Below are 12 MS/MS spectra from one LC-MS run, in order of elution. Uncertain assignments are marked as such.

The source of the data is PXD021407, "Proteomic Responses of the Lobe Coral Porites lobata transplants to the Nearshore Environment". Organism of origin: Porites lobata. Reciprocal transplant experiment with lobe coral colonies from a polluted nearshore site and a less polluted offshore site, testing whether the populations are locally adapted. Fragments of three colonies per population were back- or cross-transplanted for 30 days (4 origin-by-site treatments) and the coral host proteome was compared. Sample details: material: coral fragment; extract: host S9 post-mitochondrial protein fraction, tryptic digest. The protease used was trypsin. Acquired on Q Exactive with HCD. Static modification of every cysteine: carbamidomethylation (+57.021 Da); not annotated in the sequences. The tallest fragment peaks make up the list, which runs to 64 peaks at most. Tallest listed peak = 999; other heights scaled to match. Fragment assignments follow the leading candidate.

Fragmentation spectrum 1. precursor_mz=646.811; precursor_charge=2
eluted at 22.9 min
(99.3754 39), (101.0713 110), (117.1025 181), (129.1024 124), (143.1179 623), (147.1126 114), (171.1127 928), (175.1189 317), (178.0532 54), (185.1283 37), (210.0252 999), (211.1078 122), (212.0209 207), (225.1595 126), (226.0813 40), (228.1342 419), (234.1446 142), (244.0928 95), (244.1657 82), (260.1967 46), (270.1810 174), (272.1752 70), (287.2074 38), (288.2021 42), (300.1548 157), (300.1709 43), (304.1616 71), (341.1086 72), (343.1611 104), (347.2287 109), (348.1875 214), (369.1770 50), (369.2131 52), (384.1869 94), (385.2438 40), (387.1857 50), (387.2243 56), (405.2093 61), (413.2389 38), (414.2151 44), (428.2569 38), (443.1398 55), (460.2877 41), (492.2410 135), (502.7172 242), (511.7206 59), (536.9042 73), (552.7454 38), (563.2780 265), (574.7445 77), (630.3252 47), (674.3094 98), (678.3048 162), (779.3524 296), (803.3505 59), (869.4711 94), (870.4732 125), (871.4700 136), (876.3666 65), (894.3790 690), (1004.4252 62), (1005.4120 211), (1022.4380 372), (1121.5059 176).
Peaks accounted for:
101.0713  Q immonium
143.1179  a2
171.1127  b2
175.1189  y1
228.1342  internal VQ
244.0928  internal QD
270.1810  b3
304.1616  y2
343.1611  internal VQD
405.2093  y3
492.2410  y4
502.7172  y9-H2O++
511.7206  y9++
552.7454  y10-NH3++
563.2780  y5
678.3048  y6
779.3524  y7
876.3666  y8-H2O
894.3790  y8
1004.4252  y9-H2O
1005.4120  y9-NH3
1022.4380  y9
1121.5059  y10
Putative peptide: AVVQDTDASTER with an M+1 precursor
Assignment confidence: 0.99
Protein's organism: Porites lobata

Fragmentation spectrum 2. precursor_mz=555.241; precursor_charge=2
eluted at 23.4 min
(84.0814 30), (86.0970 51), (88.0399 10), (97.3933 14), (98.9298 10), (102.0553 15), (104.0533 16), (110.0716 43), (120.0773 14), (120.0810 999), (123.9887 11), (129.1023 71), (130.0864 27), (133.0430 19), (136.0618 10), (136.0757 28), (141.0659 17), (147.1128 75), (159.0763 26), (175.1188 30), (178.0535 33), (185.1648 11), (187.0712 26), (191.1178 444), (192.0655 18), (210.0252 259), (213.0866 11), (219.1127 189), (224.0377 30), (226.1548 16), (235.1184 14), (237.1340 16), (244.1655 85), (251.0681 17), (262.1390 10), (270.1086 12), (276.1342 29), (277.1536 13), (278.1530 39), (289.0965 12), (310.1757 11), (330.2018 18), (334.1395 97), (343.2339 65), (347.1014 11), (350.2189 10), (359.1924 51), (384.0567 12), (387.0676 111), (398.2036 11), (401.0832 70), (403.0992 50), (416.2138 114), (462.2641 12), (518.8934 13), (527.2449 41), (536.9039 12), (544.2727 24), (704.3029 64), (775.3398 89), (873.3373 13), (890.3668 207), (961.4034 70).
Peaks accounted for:
84.0814  K-NH3 immonium
88.0399  D immonium
120.0810  F immonium
129.1023  y1-H2O
130.0864  y1-NH3
133.0430  C(cam) immonium
147.1128  y1
159.0763  internal AD-CO
187.0712  internal AD
191.1178  a2
213.0866  internal PD
219.1127  b2
262.1390  y2
270.1086  internal GPD
289.0965  internal CQ
334.1395  b3
347.1014  internal DAC
359.1924  y3
398.2036  y4-H2O
416.2138  y4
527.2449  y5-NH3
544.2727  y5
704.3029  y6
775.3398  y7
873.3373  y8-NH3
890.3668  y8
961.4034  y9
Putative peptide: FADACQGPDK with an M+1 precursor
Assignment confidence: 0.99
Protein's organism: Porites lobata

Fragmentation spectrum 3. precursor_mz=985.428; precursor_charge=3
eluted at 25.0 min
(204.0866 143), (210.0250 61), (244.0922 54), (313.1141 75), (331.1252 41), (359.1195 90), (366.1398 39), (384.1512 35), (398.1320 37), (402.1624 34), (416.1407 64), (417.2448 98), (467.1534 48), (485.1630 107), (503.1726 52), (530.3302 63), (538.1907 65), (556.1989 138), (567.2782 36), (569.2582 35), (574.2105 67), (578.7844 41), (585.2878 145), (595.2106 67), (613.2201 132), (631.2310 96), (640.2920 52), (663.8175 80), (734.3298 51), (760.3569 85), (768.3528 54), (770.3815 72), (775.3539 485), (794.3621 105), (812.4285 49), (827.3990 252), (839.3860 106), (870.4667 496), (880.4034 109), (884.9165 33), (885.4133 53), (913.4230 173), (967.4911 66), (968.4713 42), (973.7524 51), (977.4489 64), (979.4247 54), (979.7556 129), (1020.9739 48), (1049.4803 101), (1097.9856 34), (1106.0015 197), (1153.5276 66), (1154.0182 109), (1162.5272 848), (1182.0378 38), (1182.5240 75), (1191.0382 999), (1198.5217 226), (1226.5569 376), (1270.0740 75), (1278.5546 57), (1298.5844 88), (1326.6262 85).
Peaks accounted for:
244.0922  b3
331.1252  a4
359.1195  b4
398.1320  b5-H2O
416.1407  b5
485.1630  b6-H2O
503.1726  b6
556.1989  b7-H2O
567.2782  internal P[Oxidation]GP[Oxidation]P[Oxidation]GL
574.2105  b7
578.7844  y11++
613.2201  b8-H2O
631.2310  b8
663.8175  y13++
760.3569  y7
770.3815  y15++
827.3990  y16++
884.9165  y17++
885.4133  y17++ M+1
913.4230  y18++
977.4489  y19++
979.4247  p-H2O+++
979.7556  p-NH3+++
1020.9739  y20++
1049.4803  y21++
1106.0015  y22++
1153.5276  y23-H2O++
1154.0182  y23-NH3++
1162.5272  y23++
1182.0378  y24-H2O++
1182.5240  y24-NH3++
1191.0382  y24++
1226.5569  y25++
1270.0740  y26++
1298.5844  y27++
1326.6262  y13
Putative peptide: AGDDGSAGP[Oxidation]P[Oxidation]GSQGDNGRP[Oxidation]GP[Oxidation]P[Oxidation]GLP[Oxidation]GQTGER
Assignment confidence: 0.75

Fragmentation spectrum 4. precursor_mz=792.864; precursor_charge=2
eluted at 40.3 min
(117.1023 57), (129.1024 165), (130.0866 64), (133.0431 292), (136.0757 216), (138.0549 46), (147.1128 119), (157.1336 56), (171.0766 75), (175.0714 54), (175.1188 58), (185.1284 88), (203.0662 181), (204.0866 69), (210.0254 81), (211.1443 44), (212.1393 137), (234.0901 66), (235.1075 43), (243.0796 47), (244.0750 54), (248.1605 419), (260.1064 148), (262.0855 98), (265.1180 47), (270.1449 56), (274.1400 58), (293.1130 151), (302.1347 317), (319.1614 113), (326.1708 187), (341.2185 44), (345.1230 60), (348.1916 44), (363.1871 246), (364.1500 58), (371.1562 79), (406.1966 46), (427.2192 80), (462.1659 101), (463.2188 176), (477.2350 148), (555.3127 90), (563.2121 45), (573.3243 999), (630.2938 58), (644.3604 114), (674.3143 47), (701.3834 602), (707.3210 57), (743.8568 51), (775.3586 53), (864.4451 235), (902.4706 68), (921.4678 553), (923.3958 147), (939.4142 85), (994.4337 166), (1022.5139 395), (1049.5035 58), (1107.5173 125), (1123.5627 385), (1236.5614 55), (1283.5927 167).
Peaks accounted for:
129.1024  y1-H2O
130.0866  y1-NH3
133.0431  C(cam) immonium
136.0757  Y immonium
147.1128  y1
175.0714  a2
203.0662  b2
211.1443  internal PI
234.0901  internal CT-CO
244.0750  internal CT-H2O
248.1605  y2
260.1064  internal VC
262.0855  internal CT
274.1400  a3
302.1347  b3
326.1708  internal PID
363.1871  y3
427.2192  internal PIDT
462.1659  b4
555.3127  y5-H2O
563.2121  b5
573.3243  y5
644.3604  y6
701.3834  y7
864.4451  y8
921.4678  y9
1022.5139  y10
1123.5627  y11
1283.5927  y12
Putative peptide: SDVCTTGYGAPIDTK
Assignment confidence: 0.99
Protein's organism: Porites lobata
Termini: one end was not made by the enzyme

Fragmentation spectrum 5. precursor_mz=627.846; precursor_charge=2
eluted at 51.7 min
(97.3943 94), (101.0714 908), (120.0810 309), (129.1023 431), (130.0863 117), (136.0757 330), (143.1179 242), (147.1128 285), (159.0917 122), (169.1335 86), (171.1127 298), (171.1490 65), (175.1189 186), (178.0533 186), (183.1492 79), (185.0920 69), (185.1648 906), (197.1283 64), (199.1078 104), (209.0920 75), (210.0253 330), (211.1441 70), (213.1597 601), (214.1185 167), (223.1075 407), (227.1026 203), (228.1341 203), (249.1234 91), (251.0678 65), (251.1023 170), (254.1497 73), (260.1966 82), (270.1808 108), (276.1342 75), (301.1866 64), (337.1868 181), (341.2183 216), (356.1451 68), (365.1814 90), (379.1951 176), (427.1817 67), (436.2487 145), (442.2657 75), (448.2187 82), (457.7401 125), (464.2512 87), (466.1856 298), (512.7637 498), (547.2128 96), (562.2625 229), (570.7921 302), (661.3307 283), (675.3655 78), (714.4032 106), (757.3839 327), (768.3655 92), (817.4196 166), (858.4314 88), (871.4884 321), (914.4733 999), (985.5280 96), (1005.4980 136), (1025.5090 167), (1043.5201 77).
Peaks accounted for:
101.0714  Q immonium
129.1023  y1-H2O
130.0863  y1-NH3
147.1128  y1
159.0917  W immonium
185.1648  a2
213.1597  b2
254.1497  internal PGV
341.2183  b3
448.2187  y3
457.7401  y8++
512.7637  y9-H2O++
562.2625  y4
661.3307  y5
817.4196  y7
914.4733  y8
1025.5090  y9-NH3
Putative peptide: IVQPGVVNWDK
Assignment confidence: 0.99
Protein's organism: Porites lobata
Termini: one end was not made by the enzyme

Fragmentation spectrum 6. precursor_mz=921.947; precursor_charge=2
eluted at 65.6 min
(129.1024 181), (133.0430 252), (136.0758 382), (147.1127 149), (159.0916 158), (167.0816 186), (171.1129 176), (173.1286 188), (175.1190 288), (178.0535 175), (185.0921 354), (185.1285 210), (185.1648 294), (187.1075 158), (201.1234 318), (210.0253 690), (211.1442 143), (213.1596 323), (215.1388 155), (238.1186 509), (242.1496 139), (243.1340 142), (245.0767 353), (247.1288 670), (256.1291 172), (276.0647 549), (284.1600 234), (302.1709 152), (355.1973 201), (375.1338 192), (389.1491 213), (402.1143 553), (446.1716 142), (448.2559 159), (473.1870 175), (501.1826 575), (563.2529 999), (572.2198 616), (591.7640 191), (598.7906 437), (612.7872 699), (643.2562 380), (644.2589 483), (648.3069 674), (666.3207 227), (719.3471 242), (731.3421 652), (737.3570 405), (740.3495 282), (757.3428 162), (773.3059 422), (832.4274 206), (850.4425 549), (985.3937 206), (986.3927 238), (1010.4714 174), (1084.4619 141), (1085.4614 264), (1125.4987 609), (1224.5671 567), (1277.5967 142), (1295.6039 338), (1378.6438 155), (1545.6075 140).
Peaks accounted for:
133.0430  C(cam) immonium
215.1388  a2
243.1340  b2
247.1288  y2
284.1600  internal TTV-H2O
302.1709  internal TTV
375.1338  internal CDV
389.1491  internal LCD
446.1716  internal CDVA
563.2529  b10++
612.7872  b11++
648.3069  b12++
666.3207  b6
719.3471  b7-H2O
737.3570  b7
740.3495  b14-H2O++
832.4274  b8-H2O
850.4425  b8
1010.4714  b9
1125.4987  b10
1224.5671  b11
1277.5967  b12-H2O
1295.6039  b12
1378.6438  b13-H2O
Putative peptide: EITHNAALCDVATTVLD
Assignment confidence: 0.99
Protein's organism: Porites lobata
Termini: one end was not made by the enzyme

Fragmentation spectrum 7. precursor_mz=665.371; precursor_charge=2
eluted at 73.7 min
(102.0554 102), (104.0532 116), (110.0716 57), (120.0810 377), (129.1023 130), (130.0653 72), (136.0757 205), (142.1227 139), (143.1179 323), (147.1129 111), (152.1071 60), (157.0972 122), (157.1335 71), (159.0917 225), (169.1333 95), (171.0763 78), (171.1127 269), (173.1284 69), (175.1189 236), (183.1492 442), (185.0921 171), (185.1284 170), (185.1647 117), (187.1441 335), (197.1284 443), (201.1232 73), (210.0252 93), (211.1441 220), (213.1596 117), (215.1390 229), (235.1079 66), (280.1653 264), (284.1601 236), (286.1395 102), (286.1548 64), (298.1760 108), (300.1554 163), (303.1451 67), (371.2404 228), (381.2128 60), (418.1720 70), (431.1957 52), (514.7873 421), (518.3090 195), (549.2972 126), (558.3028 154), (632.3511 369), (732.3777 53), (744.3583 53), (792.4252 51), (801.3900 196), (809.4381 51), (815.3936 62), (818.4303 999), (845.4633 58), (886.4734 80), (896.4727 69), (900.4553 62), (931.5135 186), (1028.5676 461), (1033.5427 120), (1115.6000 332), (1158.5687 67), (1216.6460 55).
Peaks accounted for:
120.0810  F immonium
157.0972  internal SP-CO
159.0917  W immonium
175.1189  y1
183.1492  internal PI-CO
185.0921  internal SP
187.1441  a2
197.1284  b2-H2O
211.1441  internal PI
215.1390  b2
280.1653  internal SPI-H2O
284.1601  b3-H2O
286.1395  internal TSP
298.1760  internal SPI
371.2404  y3
381.2128  b4-H2O
514.7873  y8++
518.3090  y4
549.2972  y9-H2O++
558.3028  y9++
632.3511  y5
818.4303  y6
931.5135  y7
1028.5676  y8
1115.6000  y9
1216.6460  y10
Putative peptide: LTSPIWNFPVR
Assignment confidence: 0.99
Protein's organism: Porites lobata
Termini: one end was not made by the enzyme

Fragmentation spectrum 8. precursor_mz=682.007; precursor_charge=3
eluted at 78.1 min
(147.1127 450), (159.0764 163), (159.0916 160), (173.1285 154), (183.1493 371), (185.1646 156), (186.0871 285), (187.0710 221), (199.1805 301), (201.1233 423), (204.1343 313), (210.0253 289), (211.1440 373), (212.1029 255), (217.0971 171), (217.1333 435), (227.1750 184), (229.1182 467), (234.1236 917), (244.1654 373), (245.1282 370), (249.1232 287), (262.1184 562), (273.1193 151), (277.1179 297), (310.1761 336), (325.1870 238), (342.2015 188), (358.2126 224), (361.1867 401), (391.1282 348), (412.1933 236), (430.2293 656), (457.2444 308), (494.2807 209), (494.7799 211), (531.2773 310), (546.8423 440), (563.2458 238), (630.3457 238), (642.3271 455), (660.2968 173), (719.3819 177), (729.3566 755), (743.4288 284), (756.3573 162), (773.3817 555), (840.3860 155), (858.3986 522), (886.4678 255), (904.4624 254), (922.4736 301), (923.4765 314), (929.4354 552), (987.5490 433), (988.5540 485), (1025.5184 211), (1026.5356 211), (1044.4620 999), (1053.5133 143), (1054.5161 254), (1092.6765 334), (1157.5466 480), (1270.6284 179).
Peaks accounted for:
147.1127  y1
234.1236  a2
262.1184  b2
273.1193  internal SGQ
310.1761  y2
342.2015  internal IID
361.1867  b3
457.2444  y3
563.2458  b5
642.3271  y5
660.2968  b6
729.3566  y6
756.3573  b7-NH3
773.3817  b7
840.3860  y7-H2O
858.3986  y7
886.4678  b8
929.4354  y8
1044.4620  y9
1157.5466  y10
1270.6284  y11
Putative peptide: NFVDSPIIIDAESGQFYK with an M+1 precursor
Assignment confidence: 0.99
Protein's organism: Porites lobata

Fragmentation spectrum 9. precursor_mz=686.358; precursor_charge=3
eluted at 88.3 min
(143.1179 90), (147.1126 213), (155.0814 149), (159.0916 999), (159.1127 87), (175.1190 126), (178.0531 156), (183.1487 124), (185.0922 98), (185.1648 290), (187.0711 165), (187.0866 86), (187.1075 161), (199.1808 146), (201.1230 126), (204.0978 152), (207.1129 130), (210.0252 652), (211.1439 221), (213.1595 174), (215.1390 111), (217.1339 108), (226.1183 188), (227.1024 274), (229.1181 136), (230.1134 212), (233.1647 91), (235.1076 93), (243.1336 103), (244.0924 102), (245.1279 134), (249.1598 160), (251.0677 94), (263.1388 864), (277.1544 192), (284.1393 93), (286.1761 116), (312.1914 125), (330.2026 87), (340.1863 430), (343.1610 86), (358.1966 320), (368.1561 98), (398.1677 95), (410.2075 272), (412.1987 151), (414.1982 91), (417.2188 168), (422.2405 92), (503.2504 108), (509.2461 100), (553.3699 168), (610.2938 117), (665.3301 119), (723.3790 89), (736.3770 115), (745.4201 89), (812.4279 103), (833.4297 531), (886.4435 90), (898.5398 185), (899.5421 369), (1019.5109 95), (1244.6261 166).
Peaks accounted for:
147.1126  y1
159.0916  W immonium
185.1648  a2
213.1595  b2
226.1183  internal PGA
244.0924  internal GGE
277.1544  y2-NH3
343.1610  internal VGGE
412.1987  internal PWQ
417.2188  y7++
422.2405  y4
736.3770  y6
812.4279  b8
833.4297  y7
1019.5109  y8
1244.6261  y11
Putative peptide: IVGGEVAWPGAWPWQAGFK with an M+1 precursor
Assignment confidence: 0.85
Protein's organism: Porites lobata

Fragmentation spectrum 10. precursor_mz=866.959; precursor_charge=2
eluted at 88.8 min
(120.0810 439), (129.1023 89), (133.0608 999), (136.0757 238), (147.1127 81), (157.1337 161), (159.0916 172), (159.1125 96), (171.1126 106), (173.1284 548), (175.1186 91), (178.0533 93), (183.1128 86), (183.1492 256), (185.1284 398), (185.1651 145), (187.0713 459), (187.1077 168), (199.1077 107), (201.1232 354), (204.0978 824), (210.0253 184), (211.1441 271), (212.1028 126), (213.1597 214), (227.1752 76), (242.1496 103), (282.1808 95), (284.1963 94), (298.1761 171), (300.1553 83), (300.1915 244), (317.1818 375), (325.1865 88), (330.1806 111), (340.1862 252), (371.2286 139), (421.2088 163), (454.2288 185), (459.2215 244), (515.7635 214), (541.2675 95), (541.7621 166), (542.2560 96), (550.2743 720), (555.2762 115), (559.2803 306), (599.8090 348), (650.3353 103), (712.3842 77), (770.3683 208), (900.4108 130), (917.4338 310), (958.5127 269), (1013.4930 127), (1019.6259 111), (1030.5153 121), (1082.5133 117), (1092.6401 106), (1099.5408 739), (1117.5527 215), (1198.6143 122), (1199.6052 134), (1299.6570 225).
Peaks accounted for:
120.0810  F immonium
133.0608  y1
173.1284  a2
183.1128  b2-H2O
187.0713  y2-NH3
201.1232  b2
204.0978  y2
282.1808  internal LSV-H2O
284.1963  internal VLA
298.1761  b3
300.1553  y3-NH3
300.1915  internal LSV
317.1818  y3
340.1862  internal PIE
371.2286  internal SVLA
454.2288  internal PIEN
555.2762  internal PIENT
1099.5408  b10-H2O
1117.5527  b10
1299.6570  b12-H2O
Putative peptide: SIPIENTTNFLSVLAN
Assignment confidence: 0.90
Protein's organism: Porites lobata
Termini: one end was not made by the enzyme

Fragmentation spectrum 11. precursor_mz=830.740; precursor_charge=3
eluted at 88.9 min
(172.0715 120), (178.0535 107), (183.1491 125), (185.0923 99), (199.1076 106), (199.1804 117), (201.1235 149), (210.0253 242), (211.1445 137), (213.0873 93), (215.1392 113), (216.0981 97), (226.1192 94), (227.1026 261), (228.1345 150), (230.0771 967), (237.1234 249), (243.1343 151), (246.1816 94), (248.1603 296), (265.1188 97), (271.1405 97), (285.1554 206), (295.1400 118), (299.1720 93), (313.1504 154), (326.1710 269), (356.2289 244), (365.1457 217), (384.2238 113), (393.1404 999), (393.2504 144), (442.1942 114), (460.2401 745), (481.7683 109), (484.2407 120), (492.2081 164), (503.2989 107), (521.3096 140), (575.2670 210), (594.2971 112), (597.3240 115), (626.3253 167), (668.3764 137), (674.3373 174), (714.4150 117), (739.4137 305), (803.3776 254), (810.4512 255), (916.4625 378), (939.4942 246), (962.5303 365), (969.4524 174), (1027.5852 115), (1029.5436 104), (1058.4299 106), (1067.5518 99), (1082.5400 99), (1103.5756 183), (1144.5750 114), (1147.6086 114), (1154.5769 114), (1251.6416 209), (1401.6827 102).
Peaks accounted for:
246.1816  y2
271.1405  b4
356.2289  a5
384.2238  b5
393.2504  y3
503.2989  y4-H2O
521.3096  y4
626.3253  y11++
668.3764  y5
739.4137  y6
810.4512  y7
939.4942  y8
1067.5518  y9
1154.5769  y10
1251.6416  y11
Putative peptide: GVGGIFFDDLDTPSQEAAFQFVK with an M+2 precursor
Assignment confidence: 0.99
Protein's organism: Porites lobata
Another precursor seems to contribute: DNYVPEVSAIEQDIIEVDPDTK, 3+, precursor 830.40. Ions: b2 230.0771, y2 248.1603, b3 393.1404, y4 460.2401, b4 492.2081, y5 575.2670, y6 674.3373, y7 803.3776, y8 916.4625, y9 1029.5436, y10 1144.5750, y12 1401.6827

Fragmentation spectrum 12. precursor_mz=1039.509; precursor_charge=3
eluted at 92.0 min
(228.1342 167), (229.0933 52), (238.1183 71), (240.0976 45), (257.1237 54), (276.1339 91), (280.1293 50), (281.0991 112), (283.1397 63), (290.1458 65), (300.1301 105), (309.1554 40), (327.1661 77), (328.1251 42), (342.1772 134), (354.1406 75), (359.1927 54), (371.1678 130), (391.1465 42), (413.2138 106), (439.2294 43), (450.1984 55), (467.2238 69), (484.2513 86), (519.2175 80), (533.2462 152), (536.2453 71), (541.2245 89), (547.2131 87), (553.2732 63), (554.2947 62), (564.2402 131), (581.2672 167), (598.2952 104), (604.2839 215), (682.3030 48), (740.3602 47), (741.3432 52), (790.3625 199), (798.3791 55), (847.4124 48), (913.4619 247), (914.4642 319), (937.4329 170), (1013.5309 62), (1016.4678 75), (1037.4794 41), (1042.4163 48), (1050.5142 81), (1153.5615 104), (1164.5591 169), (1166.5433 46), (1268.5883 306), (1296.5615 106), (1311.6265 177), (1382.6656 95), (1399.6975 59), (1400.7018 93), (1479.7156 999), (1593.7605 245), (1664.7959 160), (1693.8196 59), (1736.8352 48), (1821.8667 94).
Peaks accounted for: no ion series assigned
Putative peptide: unknown